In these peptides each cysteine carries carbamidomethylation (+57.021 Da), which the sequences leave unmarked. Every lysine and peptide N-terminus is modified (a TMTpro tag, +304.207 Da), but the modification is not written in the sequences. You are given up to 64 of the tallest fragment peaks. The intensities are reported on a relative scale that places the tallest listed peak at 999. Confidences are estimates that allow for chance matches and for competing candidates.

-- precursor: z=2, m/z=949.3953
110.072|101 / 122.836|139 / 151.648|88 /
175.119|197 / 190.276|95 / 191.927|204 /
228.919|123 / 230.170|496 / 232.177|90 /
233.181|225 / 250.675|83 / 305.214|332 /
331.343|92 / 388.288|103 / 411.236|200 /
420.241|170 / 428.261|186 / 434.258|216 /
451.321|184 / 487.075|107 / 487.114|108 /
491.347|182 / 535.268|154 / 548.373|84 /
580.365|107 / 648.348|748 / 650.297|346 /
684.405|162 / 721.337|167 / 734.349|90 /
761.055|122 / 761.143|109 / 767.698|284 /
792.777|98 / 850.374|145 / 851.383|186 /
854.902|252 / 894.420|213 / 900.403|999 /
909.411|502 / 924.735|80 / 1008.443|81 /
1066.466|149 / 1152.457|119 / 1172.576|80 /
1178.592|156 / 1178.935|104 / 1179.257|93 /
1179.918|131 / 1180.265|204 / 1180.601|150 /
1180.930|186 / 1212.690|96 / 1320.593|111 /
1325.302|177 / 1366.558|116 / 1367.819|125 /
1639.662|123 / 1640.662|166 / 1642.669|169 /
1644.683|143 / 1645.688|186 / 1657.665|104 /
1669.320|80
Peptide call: EACS[Phospho]GDMDGYPGVR (probable, 90%)
Mass error: +2.8 ppm
Source protein: Brevican core protein (Bcan, Q61361)
Taxon: Mus musculus
Measured neutral mass: 1896.776 Da
Residues whose order the peaks leave open: A2-S4, G5-D6, M7-D8, G9-Y10, P11-V13
Ion assignments: y1 at 175.119, whole tag at 305.214, y4-NH3 at 411.236, y4 at 428.261, b1 at 434.258, y6 at 648.348, b4-H3PO4 at 734.349, y8 at 894.420, precursor-H3PO4^2+ at 900.403, y10 at 1066.466, b8-H3PO4 at 1152.457, y13-H3PO4 at 1366.558

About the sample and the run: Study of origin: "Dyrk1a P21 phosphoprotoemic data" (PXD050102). Taxon: Mus musculus. Experimental condition: material: whole brain; time: postnatal day 21; extract: phosphopeptide immunoaffinity enrichment. Protease: trypsin. Run on Orbitrap Fusion, fragmented with HCD.